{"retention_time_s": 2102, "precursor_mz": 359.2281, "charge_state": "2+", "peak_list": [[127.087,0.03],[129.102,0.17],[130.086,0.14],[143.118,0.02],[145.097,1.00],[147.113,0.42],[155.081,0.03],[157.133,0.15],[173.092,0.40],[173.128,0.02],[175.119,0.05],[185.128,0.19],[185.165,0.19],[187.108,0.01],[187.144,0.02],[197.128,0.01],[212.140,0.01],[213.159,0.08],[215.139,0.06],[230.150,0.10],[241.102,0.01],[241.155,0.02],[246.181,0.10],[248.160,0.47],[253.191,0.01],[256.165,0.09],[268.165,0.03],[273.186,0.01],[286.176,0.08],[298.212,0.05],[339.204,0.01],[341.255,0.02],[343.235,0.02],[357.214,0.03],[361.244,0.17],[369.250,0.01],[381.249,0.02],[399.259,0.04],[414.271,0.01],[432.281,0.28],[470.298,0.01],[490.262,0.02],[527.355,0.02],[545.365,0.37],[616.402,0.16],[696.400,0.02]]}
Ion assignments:
- 147.113: y1+ +K
- 248.160: y2+ +T
- 361.244: y3+ +I
- 432.281: y4+ +A
- 545.365: y5+ +L
- 273.186: y5++
- 616.402: y6+ +A
- 173.092: b2+ +TA
- 286.176: b3+ +L
- 357.214: b4+ +A
- 470.298: b5+ +I
- 129.102: y1-H2O+
- 130.086: y1-NH3+
- 230.150: y2-H2O+
- 343.235: y3-H2O+
- 414.271: y4-H2O+
- 527.355: y5-H2O+
- 155.081: b2-H2O+
- 268.165: b3-H2O+
- 339.204: b4-H2O+
- 145.097: a2+
- 157.133: int AL-CO
- 185.128: int AL
- 187.144: int IT-CO
- 197.128: int IT-H2O
- 215.139: int IT
- 256.165: int ALA
- 298.212: int LAI
- 369.250: int ALAI
- 399.259: int LAIT
What it could be: {"TALAITK": "99%"}
Modified residues: none | Elemental formula: C32H60N8O10 | Intensity explained: 88% | Bonds covered: 6 of 6 | Source protein: Uncharacterized protein (AXG93_399s1250, A0A176WL04) | Location: 2053-2059 | Species: Marchantia polymorpha | Observed mass: 716.442 Da | Cleavage: one end was not made by the enzyme

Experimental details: Sample origin: Marchantia polymorpha. The enzyme used for digestion was trypsin. Fragment spectra were generated by HCD and measured on Orbitrap Exploris 480.